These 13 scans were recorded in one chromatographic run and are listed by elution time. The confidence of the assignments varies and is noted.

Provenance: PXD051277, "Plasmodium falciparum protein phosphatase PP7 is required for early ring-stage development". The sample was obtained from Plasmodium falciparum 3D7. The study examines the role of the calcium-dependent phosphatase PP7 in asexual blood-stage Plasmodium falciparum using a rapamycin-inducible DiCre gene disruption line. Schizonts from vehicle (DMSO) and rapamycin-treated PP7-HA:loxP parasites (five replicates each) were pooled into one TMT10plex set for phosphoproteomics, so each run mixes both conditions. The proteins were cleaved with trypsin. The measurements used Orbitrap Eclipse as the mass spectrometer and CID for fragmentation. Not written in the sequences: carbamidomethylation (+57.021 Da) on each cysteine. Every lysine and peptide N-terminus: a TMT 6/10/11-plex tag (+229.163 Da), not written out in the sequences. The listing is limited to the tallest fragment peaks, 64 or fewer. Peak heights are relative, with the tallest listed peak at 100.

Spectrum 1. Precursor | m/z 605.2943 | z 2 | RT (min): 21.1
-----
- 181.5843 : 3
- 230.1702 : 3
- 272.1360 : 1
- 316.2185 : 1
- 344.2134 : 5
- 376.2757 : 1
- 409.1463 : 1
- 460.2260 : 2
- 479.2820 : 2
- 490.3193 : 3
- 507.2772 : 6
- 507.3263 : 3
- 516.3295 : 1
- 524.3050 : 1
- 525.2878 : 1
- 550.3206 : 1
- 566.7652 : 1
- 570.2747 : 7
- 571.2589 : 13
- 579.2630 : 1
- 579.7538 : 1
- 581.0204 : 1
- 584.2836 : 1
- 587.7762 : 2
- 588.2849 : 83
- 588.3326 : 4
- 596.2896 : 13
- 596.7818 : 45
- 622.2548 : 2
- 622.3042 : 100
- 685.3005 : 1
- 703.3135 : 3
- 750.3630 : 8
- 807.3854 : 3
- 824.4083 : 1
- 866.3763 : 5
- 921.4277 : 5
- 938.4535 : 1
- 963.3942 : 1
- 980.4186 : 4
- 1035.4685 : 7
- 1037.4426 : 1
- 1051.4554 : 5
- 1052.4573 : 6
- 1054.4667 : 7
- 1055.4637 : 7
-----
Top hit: NYDQGNNR - 99%
Precursor error: +0.3 ppm
Share of listed intensity explained: 81%
Backbone bonds with an ion: 7 of 7
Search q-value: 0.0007
Order taken from the database: none
Assignments:
mz,ion
460.2260,y4
588.2849,y5
703.3135,y6
866.3763,y7
344.2134,b1
507.2772,b2
622.3042,b3
750.3630,b4
807.3854,b5
921.4277,b6
1035.4685,b7
272.1360,y2-NH3
571.2589,y5-NH3
685.3005,y6-H2O
316.2185,a1
479.2820,a2
596.2896,p-H2O 2+
596.7818,p-NH3 2+
230.1702,tag ion

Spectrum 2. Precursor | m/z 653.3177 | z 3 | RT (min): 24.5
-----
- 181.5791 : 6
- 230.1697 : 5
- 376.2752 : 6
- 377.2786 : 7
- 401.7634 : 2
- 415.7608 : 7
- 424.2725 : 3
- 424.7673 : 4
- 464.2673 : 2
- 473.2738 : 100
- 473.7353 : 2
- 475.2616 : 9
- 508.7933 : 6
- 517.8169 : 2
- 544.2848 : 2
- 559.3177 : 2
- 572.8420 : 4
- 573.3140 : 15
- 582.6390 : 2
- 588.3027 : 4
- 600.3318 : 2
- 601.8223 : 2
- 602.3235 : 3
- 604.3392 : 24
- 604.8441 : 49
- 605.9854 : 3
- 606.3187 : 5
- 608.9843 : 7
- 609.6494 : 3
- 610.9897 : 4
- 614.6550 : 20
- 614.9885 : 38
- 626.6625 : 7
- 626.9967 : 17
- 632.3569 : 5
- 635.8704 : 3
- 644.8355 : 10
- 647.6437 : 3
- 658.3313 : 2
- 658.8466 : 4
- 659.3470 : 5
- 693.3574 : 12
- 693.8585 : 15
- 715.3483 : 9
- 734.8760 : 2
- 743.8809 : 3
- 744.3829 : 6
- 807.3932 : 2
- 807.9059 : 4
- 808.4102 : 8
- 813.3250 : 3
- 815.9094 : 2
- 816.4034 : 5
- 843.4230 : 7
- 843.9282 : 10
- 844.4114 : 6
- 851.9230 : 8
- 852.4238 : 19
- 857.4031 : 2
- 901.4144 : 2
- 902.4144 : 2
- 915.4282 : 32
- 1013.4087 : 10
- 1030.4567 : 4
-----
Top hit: NKEDAEGNS(ph)TQAR - 98%
Precursor error: +0.2 ppm
Share of listed intensity explained: 50%
Backbone bonds with an ion: 7 of 12
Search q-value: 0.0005
Order taken from the database: N1-E3, T10-R13
Assignments:
mz,ion
475.2616,y4
813.3250,y7
1013.4087,y9
415.7608,b3 2+
473.2738,b4 2+
508.7933,b5 2+
573.3140,b6 2+
601.8223,b7 2+
658.8466,b8 2+
544.2848,y5-H3PO4
658.3313,y6-H3PO4
715.3483,y7-H3PO4
915.4282,y9-H3PO4
1030.4567,y10-H3PO4
464.2673,b4-H2O 2+
693.3574,b9-H3PO4 2+
743.8809,b10-H3PO4 2+
807.9059,b11-H3PO4 2+
843.4230,b12-H3PO4 2+
647.6437,p-NH3 3+
230.1697,tag ion
602.3235,b7 2+ 13C
659.3470,b8 2+ 13C
693.8585,b9-H3PO4 2+ 13C
744.3829,b10-H3PO4 2+ 13C
808.4102,b11-H3PO4 2+ 13C
843.9282,b12-H3PO4 2+ 13C

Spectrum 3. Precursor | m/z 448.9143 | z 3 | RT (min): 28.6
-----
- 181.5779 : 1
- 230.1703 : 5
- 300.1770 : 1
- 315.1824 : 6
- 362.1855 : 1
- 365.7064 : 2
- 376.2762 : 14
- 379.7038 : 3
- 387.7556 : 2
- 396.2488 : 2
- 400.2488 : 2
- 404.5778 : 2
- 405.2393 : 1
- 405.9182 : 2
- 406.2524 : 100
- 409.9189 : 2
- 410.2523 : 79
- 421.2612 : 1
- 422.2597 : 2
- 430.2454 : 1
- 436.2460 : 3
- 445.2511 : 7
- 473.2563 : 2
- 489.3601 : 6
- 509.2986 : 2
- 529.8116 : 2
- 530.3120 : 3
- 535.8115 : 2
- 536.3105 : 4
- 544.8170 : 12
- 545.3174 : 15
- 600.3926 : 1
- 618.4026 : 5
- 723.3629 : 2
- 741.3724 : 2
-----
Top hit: SSS(ph)RELK - 35% or S(ph)SSRELK - 30% or SS(ph)SRELK - 25%
The fragments leave the site open.
Assignments under the best match:
mz,ion
376.2762,y1
489.3601,y2
618.4026,y3
387.7556,y4 2+
600.3926,y3-H2O
422.2597,y5-H3PO4 2+
473.2563,b3-H3PO4
315.1824,b4-H3PO4 2+
379.7038,b5-H3PO4 2+
436.2460,b6-H3PO4 2+
230.1703,tag ion

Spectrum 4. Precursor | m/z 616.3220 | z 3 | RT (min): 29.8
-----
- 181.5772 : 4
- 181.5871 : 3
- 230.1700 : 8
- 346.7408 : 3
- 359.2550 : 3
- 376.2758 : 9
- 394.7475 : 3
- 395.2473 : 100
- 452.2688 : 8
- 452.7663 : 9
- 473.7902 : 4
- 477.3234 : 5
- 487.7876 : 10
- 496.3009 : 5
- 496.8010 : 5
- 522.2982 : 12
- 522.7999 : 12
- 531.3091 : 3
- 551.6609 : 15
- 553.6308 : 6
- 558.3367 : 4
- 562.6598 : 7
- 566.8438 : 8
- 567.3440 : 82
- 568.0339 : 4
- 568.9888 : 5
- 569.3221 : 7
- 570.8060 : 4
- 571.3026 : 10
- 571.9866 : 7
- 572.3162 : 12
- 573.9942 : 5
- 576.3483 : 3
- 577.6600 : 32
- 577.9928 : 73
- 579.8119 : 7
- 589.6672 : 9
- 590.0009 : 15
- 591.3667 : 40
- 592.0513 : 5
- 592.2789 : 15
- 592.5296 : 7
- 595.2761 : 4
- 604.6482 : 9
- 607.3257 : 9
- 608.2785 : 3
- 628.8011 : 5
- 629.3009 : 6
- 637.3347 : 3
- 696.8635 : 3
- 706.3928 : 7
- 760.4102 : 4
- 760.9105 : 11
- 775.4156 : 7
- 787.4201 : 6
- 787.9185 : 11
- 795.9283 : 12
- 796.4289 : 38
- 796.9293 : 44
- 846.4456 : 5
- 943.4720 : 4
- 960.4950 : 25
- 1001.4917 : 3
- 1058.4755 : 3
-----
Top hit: SKDNAS(ph)DNTK - 99%
Precursor error: -0.0 ppm
Share of listed intensity explained: 34%
Backbone bonds with an ion: 7 of 9
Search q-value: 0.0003
Order taken from the database: S1-D3
Assignments:
mz,ion
376.2758,y1
477.3234,y2
591.3667,y3
706.3928,y4
1058.4755,y7
395.2473,b3 2+
452.2688,b4 2+
487.7876,b5 2+
628.8011,b7 2+
775.4156,y5-H3PO4
846.4456,y6-H3PO4
960.4950,y7-H3PO4
522.2982,b6-H3PO4 2+
579.8119,b7-H3PO4 2+
230.1700,tag ion
452.7663,b4 2+ 13C
522.7999,b6-H3PO4 2+ 13C
629.3009,b7 2+ 13C

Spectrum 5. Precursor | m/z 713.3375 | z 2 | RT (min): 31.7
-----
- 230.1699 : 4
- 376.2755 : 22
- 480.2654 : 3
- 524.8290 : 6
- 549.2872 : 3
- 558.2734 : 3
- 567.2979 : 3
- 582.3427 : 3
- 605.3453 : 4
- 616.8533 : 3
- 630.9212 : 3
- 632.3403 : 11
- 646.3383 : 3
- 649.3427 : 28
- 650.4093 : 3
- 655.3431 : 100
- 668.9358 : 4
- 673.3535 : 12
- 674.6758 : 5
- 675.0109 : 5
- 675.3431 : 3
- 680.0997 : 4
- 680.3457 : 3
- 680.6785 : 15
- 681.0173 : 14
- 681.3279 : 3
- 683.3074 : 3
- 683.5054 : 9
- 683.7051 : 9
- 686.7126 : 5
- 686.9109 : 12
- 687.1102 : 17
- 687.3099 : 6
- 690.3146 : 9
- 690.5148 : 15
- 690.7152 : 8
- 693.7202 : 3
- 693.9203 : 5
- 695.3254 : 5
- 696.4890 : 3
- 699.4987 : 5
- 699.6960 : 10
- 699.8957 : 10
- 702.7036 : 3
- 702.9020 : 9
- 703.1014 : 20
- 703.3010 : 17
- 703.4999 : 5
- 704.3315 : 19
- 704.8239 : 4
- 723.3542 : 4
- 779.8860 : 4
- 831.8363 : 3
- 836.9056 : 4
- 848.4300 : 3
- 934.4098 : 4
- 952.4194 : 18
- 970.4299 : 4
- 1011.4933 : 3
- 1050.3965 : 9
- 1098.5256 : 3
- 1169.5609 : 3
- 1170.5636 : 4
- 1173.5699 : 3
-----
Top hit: SYSS(ph)SNDK - 55% or SYSSS(ph)NDK - 35%
The fragments leave the site open.
Assignments under the best match:
mz,ion
376.2755,y1
605.3453,y3
480.2654,b2
567.2979,b3
1050.3965,b7
848.4300,y6-H3PO4
1011.4933,y7-H3PO4
549.2872,b3-H2O
723.3542,b5-H3PO4
952.4194,b7-H3PO4
704.3315,p-H2O 2+
704.8239,p-NH3 2+
230.1699,tag ion

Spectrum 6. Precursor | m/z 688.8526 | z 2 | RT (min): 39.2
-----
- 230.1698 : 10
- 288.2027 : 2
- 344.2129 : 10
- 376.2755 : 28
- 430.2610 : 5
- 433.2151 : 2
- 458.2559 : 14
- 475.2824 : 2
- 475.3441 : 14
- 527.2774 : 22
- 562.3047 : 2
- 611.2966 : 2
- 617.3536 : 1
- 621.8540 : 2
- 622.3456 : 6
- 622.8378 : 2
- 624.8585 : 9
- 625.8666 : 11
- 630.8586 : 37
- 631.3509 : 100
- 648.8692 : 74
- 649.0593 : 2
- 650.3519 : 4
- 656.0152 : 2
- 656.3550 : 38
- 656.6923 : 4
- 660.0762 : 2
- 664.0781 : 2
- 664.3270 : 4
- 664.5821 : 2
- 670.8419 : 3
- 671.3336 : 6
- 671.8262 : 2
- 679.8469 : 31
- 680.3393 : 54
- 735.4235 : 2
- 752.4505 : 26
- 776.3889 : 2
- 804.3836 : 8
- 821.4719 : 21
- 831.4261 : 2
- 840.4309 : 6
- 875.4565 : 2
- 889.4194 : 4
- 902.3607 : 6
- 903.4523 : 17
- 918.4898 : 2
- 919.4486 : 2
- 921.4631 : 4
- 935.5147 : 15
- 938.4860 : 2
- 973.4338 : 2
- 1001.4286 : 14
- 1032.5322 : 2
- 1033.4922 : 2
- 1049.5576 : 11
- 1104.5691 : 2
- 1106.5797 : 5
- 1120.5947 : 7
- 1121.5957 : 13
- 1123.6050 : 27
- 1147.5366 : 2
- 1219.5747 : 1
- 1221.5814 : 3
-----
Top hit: NNS(ph)NYVK - 99%
Precursor error: +0.3 ppm
Share of listed intensity explained: 42%
Backbone bonds with an ion: 5 of 6
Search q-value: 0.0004
Order taken from the database: N4-Y5
Assignments:
mz,ion
376.2755,y1
475.3441,y2
752.4505,y4
919.4486,y5
1033.4922,y6
344.2129,b1
458.2559,b2
902.3607,b5
1001.4286,b6
735.4235,y4-NH3
821.4719,y5-H3PO4
935.5147,y6-H3PO4
527.2774,b3-H3PO4
804.3836,b5-H3PO4
903.4523,b6-H3PO4
430.2610,a2
973.4338,a6
679.8469,p-H2O 2+
680.3393,p-NH3 2+
230.1698,tag ion

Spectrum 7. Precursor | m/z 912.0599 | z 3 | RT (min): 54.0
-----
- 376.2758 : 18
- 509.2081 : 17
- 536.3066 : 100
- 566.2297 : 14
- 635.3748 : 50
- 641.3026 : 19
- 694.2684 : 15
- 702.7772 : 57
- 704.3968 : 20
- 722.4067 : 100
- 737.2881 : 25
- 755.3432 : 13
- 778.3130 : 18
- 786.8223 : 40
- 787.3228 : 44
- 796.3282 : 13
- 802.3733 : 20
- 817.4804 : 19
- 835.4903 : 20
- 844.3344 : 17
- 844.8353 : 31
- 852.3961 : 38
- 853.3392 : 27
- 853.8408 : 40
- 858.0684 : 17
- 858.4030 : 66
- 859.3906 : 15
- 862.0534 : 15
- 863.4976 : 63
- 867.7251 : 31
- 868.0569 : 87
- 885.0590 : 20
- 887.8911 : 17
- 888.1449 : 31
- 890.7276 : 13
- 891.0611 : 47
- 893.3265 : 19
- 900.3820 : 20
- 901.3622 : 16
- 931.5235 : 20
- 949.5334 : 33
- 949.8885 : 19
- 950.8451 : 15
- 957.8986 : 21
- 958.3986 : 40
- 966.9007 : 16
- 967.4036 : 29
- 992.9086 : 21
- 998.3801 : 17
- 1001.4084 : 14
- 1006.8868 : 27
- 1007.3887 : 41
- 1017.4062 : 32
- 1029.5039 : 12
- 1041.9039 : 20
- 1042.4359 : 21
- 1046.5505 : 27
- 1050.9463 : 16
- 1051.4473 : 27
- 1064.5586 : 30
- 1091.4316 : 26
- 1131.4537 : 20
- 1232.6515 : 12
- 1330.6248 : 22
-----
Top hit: NCHNM(ox)DNGTDS(ph)VDNLSVCK - 98%
Precursor error: -0.8 ppm
Share of listed intensity explained: 62%
Backbone bonds with an ion: 12 of 18
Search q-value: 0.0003
Order taken from the database: N1-H3, M5-D6, G8-D10, S11-V12
Assignments:
mz,ion
376.2758,y1
536.3066,y2
635.3748,y3
722.4067,y4
835.4903,y5
949.5334,y6
1064.5586,y7
1330.6248,y9
802.3733,y12 2+
859.3906,y13 2+
641.3026,b3
755.3432,b4
1017.4062,b6
509.2081,b6 2+
1131.4537,b7
566.2297,b7 2+
702.7772,b10 2+
893.3265,b13 2+
1006.8868,b15 2+
704.3968,y4-H2O
817.4804,y5-H2O
931.5235,y6-H2O
1046.5505,y7-H2O
1232.6515,y9-H3PO4
694.2684,b10-NH3 2+
737.2881,b11-H3PO4 2+
786.8223,b12-H3PO4 2+
844.3344,b13-H3PO4 2+
901.3622,b14-H3PO4 2+
957.8986,b15-H3PO4 2+
998.3801,b15-NH3 2+
1001.4084,b16-H3PO4 2+
1050.9463,b17-H3PO4 2+
1091.4316,b17-NH3 2+
890.7276,p-CH4SO 3+
787.3228,b12-H3PO4 2+ 13C
844.8353,b13-H3PO4 2+ 13C
958.3986,b15-H3PO4 2+ 13C
1007.3887,b15 2+ 13C
1051.4473,b17-H3PO4 2+ 13C

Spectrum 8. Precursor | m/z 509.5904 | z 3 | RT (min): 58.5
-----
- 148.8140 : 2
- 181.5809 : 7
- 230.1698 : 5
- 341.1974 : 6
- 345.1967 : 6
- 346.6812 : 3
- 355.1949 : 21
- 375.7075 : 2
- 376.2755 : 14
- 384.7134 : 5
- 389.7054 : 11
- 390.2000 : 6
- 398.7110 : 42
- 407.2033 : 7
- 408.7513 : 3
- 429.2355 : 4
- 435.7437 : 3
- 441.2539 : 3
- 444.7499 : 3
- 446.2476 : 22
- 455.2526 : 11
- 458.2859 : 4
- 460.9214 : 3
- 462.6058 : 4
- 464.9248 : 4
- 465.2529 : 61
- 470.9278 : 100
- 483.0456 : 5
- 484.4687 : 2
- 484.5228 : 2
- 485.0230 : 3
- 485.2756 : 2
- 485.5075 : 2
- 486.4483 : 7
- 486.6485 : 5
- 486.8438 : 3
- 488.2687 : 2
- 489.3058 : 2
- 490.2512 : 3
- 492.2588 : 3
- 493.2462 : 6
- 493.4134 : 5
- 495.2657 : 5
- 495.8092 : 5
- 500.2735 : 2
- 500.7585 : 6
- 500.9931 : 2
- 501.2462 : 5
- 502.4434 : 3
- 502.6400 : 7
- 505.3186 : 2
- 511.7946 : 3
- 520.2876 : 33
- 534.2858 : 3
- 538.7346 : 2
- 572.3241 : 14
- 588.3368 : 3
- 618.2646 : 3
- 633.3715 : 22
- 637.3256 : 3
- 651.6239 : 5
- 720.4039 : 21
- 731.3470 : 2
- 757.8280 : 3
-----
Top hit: DLNHSIIYS(ph)R - 99%
Precursor error: +0.0 ppm
Share of listed intensity explained: 42%
Backbone bonds with an ion: 7 of 9
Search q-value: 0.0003
Order taken from the database: Y8-R10
Assignments:
mz,ion
618.2646,y4
731.3470,y5
345.1967,b1
458.2859,b2
572.3241,b3
355.1949,b4 2+
398.7110,b5 2+
455.2526,b6 2+
511.7946,b7 2+
407.2033,y3-H3PO4
520.2876,y4-H3PO4
633.3715,y5-H3PO4
720.4039,y6-H3PO4
429.2355,y7-H3PO4 2+
346.6812,b4-NH3 2+
389.7054,b5-H2O 2+
390.2000,b5-NH3 2+
446.2476,b6-H2O 2+
230.1698,tag ion

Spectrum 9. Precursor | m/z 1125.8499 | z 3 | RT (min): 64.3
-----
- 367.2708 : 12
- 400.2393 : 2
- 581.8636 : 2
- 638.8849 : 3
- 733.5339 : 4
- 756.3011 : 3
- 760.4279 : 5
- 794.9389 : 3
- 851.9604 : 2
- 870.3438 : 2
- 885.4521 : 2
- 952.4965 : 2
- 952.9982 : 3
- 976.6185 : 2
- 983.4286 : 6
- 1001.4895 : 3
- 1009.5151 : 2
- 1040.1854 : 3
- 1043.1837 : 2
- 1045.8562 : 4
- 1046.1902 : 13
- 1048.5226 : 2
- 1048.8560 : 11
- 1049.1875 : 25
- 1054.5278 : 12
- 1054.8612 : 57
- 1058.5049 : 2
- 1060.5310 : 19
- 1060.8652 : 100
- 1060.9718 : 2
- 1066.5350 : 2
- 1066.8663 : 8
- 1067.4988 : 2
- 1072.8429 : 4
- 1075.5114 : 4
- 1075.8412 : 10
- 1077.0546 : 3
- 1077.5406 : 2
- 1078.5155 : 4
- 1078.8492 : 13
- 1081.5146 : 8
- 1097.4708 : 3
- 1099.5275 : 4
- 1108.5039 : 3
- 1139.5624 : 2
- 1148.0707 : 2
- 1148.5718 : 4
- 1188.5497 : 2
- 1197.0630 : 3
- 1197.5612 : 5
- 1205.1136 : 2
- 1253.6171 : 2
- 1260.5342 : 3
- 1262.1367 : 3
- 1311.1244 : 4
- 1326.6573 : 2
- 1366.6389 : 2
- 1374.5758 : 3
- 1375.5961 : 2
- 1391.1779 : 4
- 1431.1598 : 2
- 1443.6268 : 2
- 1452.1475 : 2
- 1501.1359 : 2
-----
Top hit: TS(ph)EENINYNSNNS(ph)NENSVQDKK - 80% or T(ph)SEENINYNSNNS(ph)NENSVQDKK - 15%
The fragments leave the site open.
Assignments under the best match:
mz,ion
733.5339,y2
367.2708,y2 2+
976.6185,y4
581.8636,y6 2+
638.8849,y7 2+
760.4279,y9 2+
1001.4895,y13 2+
1058.5049,y14 2+
1197.0630,y16 2+
756.3011,b4
870.3438,b5
983.4286,b6
1097.4708,b7
1260.5342,b8
1374.5758,b9
794.9389,y10-H3PO4 2+
851.9604,y11-H3PO4 2+
952.4965,y13-H3PO4 2+
1009.5151,y14-H3PO4 2+
1148.0707,y16-H3PO4 2+
1188.5497,y16-NH3 2+
1366.6389,y19-NH3 2+
1431.1598,y20-NH3 2+
400.2393,b2-H3PO4
885.4521,b6-H3PO4
952.9982,y13-H3PO4 2+ 13C
1148.5718,y16-H3PO4 2+ 13C
1197.5612,y16 2+ 13C

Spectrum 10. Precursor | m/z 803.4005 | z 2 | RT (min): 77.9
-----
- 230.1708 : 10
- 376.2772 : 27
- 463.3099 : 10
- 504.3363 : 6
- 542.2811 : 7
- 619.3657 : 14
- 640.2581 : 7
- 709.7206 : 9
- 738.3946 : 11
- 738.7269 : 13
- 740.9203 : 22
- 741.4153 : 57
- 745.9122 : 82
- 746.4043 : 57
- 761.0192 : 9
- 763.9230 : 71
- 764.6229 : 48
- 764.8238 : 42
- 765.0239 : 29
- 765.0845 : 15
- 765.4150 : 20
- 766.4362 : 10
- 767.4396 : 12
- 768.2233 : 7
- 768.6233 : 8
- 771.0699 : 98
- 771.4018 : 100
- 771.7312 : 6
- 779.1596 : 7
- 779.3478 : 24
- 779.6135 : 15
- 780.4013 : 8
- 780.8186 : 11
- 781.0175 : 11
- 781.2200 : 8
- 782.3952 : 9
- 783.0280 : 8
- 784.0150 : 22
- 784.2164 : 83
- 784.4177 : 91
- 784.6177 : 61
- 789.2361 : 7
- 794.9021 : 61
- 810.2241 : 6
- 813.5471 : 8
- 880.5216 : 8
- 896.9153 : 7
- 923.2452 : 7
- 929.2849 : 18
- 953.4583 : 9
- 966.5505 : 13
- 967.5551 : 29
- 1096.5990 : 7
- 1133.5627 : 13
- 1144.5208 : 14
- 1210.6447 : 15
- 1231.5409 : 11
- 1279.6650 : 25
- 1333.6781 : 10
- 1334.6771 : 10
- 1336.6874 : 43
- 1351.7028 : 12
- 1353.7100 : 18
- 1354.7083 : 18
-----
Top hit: S(ph)NESLFNEK - 90%
Precursor error: +0.7 ppm
Share of listed intensity explained: 6%
Backbone bonds with an ion: 4 of 8
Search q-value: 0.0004
Order taken from the database: S1-E3, S4-L5, N7-E8
Assignments:
mz,ion
376.2772,y1
619.3657,y3
766.4362,y4
966.5505,y6
640.2581,b3
542.2811,b3-H3PO4
230.1708,tag ion

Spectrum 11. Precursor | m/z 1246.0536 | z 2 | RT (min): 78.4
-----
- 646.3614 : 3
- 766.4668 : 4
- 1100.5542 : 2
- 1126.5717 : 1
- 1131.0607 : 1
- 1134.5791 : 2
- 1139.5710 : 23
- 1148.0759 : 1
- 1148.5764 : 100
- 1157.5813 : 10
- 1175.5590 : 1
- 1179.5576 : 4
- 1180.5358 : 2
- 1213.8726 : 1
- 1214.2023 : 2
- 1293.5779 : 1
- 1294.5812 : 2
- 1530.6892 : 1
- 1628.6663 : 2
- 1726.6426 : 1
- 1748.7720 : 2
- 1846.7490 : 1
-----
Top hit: TISDNRS(ph)DNMS(ph)DYVQK - 55%
Assignments:
mz,ion
766.4668,y4
1293.5779,y8
646.3614,b4
1100.5542,b8-H3PO4
1180.5358,b8-H2O
1294.5812,b9-H2O

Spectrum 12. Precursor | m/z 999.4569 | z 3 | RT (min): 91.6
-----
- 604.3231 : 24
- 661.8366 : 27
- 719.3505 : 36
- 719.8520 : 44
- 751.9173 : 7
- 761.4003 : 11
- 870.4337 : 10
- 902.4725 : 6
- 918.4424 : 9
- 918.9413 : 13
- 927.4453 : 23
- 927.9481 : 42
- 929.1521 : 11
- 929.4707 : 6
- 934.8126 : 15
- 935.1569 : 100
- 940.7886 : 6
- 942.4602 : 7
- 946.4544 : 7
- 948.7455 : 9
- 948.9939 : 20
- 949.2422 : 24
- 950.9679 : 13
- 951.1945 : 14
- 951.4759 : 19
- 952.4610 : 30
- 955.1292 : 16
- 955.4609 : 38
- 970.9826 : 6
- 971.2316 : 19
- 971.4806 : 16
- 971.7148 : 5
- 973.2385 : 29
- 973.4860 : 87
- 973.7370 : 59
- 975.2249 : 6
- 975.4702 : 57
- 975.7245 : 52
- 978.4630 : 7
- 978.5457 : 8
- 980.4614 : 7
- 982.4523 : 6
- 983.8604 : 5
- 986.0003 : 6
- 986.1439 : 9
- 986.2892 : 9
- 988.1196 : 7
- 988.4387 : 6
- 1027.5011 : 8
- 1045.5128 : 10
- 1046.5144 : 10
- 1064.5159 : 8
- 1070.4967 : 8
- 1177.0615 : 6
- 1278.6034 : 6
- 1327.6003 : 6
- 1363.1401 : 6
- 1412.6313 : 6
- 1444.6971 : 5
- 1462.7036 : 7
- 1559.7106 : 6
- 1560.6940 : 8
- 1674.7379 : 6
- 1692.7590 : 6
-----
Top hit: DNFKEDDDSTLDTS(ph)NNVMLER - 55% or DNFKEDDDSTLDT(ph)SNNVMLER - 30%
The fragments leave the site open.
Assignments under the best match:
mz,ion
761.4003,y6
604.3231,b6 2+
661.8366,b7 2+
719.3505,b8 2+
927.4453,b12 2+
1045.5128,y9-H3PO4
918.4424,b12-H2O 2+
918.9413,b12-NH3 2+
719.8520,b8 2+ 13C
927.9481,b12 2+ 13C
1046.5144,y9-H3PO4 13C

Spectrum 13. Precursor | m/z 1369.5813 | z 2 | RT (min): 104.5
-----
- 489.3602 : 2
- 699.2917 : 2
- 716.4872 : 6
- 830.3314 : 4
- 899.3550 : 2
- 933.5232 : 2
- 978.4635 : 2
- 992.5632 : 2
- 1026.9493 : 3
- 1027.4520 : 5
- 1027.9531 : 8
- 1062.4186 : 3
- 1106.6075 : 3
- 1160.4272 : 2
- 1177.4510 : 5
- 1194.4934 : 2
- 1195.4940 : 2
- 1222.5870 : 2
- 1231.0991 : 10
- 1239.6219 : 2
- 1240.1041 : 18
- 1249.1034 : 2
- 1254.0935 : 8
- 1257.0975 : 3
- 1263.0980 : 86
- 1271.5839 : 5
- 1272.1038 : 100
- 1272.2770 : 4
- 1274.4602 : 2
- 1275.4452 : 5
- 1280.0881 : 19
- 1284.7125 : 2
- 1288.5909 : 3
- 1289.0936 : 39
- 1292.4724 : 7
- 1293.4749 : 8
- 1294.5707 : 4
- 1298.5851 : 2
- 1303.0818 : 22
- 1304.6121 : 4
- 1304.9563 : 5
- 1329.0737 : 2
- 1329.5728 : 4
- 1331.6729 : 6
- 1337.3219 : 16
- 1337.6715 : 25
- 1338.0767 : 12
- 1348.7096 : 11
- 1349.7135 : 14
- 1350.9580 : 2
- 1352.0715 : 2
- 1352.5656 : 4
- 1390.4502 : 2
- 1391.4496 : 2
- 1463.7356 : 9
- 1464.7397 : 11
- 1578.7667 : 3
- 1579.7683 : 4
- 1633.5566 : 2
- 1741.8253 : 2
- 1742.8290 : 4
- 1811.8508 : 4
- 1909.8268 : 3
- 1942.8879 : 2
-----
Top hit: S(ph)STNMS(ph)YDDNQNM(ox)EGGLLK - 45% or SS(ph)TNMS(ph)YDDNQNM(ox)EGGLLK - 35% or SST(ph)NMS(ph)YDDNQNM(ox)EGGLLK - 10%
The fragments leave the site open.
Assignments under the best match:
mz,ion
489.3602,y2
716.4872,y5
992.5632,y7
1106.6075,y8
1348.7096,y10
1463.7356,y11
1578.7667,y12
1741.8253,y13
699.2917,b4
830.3314,b5
1390.4502,b9
1284.7125,y10-CH4SO
1331.6729,y10-NH3
899.3550,b6-H3PO4
1062.4186,b7-H3PO4
1177.4510,b8-H3PO4
1292.4724,b9-H3PO4
1293.4749,b9-H3PO4 13C
1349.7135,y10 13C
1391.4496,b9 13C
1464.7397,y11 13C
1579.7683,y12 13C
1742.8290,y13 13C